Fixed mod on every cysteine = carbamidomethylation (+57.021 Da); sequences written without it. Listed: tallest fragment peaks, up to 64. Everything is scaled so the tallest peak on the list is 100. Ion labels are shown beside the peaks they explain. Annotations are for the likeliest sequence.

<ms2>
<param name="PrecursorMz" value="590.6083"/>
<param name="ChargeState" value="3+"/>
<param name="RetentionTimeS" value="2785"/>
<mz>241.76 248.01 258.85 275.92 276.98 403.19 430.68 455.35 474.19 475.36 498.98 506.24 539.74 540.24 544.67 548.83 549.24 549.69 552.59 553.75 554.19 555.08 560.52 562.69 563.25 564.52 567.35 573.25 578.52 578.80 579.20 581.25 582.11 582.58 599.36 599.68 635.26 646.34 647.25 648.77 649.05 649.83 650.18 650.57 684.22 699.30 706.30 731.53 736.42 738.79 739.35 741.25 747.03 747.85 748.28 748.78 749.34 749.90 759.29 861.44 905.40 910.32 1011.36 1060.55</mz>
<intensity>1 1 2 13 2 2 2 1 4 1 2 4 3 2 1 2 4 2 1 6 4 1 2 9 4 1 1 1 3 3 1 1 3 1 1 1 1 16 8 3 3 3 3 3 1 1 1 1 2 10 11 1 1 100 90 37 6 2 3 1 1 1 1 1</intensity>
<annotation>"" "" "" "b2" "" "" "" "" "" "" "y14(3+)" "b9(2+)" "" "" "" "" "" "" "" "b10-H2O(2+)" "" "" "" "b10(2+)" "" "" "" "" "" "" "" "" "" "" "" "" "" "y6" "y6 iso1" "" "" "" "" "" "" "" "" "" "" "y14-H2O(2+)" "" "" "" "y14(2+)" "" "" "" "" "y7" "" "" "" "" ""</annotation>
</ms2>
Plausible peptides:
1. DCPTVHAETLGDAIDR [99%]
Modifications: only the fixed ones
Precursor mass error: -1.1 ppm
Bonds covered: 3 of 15
Neutral mass: 1768.803 Da

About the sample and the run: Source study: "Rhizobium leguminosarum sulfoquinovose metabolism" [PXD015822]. Origin (species): Rhizobium cf. leguminosarum. Sample conditions: material: whole cell lysate; treatment: sulfoquinovose. The proteins were cleaved with trypsin. These are CID spectra acquired on LTQ Orbitrap Elite. Expect fragment mass errors of up to 0.5 m/z.